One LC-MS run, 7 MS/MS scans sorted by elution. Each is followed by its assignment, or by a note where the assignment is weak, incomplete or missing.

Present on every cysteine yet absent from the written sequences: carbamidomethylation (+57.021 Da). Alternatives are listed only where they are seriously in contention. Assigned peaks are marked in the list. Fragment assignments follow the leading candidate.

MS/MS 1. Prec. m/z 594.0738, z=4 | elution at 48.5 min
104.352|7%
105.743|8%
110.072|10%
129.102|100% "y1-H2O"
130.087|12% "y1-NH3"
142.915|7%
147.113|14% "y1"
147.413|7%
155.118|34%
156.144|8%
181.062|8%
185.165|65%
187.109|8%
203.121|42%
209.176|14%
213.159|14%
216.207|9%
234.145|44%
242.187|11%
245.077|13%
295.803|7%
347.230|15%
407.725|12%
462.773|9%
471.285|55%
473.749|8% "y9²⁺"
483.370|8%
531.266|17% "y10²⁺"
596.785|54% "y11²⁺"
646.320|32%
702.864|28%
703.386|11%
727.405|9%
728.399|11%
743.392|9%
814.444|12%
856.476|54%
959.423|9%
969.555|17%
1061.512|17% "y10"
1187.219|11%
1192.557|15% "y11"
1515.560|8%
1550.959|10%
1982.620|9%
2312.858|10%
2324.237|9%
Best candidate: AKQILATVKN(deam)IMDSVNLAAEDK
Est. probability: 30%
Not ruled out: AKQILATVKNIMDSVNLAAEDK via the M+1 peak (20%); AKQ(deam)ILATVKNIMDSVNLAAEDK (5%)
Deamidation and a 13C precursor both add about 1 Da.

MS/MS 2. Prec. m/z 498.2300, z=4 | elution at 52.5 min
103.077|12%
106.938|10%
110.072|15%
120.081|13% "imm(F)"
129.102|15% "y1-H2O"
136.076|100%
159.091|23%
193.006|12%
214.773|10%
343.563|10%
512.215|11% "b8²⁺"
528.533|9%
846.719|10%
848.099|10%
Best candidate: KFMQDPM(ox)EIFVDDETK via the M+1 peak
Est. probability: 20%
Not ruled out: KFM(ox)QDPMEIFVDDETK via the M+1 peak (20%)
Too few site-determining ions to place the modification firmly.

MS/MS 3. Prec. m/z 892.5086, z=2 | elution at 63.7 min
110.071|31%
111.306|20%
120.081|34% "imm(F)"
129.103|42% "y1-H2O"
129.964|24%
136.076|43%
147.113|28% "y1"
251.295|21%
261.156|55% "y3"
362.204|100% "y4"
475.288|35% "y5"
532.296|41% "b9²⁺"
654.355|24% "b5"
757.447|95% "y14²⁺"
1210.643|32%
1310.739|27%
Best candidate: (ac)-LDQRVPQIAFVITGGK
Est. probability: 85%
Not ruled out: none close

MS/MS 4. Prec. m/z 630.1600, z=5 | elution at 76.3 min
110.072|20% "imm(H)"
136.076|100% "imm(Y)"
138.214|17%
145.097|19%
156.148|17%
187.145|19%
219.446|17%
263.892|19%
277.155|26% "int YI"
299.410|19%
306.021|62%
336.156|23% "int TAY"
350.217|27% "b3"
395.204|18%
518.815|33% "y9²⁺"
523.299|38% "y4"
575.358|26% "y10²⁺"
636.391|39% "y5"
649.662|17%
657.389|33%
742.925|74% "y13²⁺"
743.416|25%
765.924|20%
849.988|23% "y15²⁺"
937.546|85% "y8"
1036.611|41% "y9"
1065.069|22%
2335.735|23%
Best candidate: VIHSELQGGNKSPVTLTAYIVTSLLGYRK via the M+2 peak
Est. probability: 80%
Not ruled out: VIHSELQGGN(deam)KSPVTLTAYIVTSLLGYRK via the M+1 peak (5%)
Deamidation and a 13C precursor both add about 1 Da.

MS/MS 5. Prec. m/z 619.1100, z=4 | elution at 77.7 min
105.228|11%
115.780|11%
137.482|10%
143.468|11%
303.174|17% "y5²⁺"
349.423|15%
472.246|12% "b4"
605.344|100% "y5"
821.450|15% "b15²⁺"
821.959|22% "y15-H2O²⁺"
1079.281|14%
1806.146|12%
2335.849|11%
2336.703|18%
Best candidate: RVTDKVLNSIISSLDLLPYGLR via the M+1 peak
Est. probability: 40%
Not ruled out: RVTDKVLN(deam)SIISSLDLLPYGLR (20%)
Deamidation and a 13C precursor both add about 1 Da.

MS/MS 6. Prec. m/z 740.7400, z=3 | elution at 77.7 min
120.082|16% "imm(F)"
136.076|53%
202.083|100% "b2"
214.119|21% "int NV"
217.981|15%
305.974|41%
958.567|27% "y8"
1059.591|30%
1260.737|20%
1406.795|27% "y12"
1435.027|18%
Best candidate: SNVNVDLAFSTLVQLIDKSR via the M+1 peak
Est. probability: 55%
Not ruled out: SNVN(deam)VDLAFSTLVQLIDKSR (5%)
Deamidation and a 13C precursor both add about 1 Da.

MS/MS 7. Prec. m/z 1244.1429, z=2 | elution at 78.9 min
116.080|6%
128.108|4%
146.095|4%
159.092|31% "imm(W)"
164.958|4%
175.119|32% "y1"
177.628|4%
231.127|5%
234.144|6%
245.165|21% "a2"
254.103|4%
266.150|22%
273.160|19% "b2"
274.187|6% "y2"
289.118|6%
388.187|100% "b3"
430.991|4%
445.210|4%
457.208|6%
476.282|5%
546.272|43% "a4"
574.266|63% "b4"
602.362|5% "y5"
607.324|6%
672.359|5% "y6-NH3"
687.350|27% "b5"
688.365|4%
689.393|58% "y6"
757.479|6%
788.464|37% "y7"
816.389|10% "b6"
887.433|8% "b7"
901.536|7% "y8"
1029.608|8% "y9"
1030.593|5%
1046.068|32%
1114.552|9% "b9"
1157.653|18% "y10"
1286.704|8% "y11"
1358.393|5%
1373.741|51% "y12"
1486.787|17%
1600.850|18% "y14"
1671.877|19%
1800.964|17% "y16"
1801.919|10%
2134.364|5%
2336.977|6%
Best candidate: (+26)-VFDWIEANLSEQQIVSNTLVR
Est. probability: 90%
Not ruled out: none close

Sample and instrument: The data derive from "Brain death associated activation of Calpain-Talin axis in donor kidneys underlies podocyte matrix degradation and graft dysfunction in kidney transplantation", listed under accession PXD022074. Species: Homo sapiens. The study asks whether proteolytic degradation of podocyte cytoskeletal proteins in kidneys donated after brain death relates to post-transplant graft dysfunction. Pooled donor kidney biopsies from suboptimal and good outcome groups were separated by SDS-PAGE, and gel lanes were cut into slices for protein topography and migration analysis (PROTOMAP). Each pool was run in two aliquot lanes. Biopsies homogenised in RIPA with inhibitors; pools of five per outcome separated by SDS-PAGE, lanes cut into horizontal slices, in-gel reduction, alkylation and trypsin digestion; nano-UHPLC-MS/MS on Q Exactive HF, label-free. Digestion protease: trypsin. For these measurements the instrument was Q Exactive HF.